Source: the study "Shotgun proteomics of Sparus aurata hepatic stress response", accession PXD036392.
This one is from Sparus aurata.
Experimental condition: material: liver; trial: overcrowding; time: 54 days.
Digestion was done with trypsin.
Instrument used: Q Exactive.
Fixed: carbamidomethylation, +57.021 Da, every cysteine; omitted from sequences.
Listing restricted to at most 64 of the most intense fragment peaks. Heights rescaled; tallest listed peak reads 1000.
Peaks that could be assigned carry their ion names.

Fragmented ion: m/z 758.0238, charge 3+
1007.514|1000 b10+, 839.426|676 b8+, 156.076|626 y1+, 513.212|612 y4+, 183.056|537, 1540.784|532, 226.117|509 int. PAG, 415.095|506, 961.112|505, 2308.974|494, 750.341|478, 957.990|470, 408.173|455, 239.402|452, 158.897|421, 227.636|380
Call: KVAQPADEPAPAGPVSDEPMEH
Probability: 60%
Neutral mass: 2271.050 Da